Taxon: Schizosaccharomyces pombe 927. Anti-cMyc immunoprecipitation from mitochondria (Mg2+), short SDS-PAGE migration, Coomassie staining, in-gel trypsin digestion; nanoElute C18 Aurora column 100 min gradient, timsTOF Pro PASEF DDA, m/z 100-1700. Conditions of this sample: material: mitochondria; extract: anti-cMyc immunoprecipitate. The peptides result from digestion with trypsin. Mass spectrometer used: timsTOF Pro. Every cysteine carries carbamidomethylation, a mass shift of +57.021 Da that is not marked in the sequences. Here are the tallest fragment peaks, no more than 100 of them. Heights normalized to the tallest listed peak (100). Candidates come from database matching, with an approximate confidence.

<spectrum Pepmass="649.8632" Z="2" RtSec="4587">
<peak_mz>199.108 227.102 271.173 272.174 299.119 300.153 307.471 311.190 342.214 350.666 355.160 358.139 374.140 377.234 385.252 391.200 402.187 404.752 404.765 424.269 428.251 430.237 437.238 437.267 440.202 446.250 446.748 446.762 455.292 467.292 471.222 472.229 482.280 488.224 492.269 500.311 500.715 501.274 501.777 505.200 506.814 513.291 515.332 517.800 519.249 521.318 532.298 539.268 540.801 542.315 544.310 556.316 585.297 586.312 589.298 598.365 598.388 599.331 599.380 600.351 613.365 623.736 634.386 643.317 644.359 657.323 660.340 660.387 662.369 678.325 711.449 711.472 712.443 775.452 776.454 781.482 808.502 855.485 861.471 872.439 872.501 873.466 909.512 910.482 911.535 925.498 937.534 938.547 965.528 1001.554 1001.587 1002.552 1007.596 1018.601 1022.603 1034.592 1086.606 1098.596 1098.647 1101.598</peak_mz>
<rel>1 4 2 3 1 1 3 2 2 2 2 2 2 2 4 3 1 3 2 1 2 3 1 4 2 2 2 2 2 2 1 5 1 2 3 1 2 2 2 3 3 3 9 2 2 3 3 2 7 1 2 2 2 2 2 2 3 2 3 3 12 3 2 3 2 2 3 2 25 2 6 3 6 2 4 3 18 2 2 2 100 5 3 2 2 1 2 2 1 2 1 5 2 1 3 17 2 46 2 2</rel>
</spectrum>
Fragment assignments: 515.332 is y4 | 662.369 is y5 | 775.452 is y6 | 872.501 is y7 | 1001.554 is y8 | 501.274 is y8^2 | 1098.596 is y9 | 599.331 is y10^2 | 271.173 is y2-NH3 | 598.365 is y5-CH4SO | 711.449 is y6-CH4SO | 808.502 is y7-CH4SO | 855.485 is y7-NH3 | 492.269 is y8-H2O^2 | 540.801 is y9-H2O^2 | 199.108 is internal PE-CO | 227.102 is internal PE | 437.238 is internal PEPI | 501.777 is y8^2+i
Ranked matches:
* TVPEPIM[+15.9949]NLLR (confidence 0.99)
PTMs: oxidation on M7; Mass error: +4.2 ppm; Explained intensity: 53%; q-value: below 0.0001; Protein: Mitochondrial import receptor subunit tom20 (tom20, O14225); Residues: 130-140; Species: Schizosaccharomyces pombe; Order not shown by the fragments: N8-R11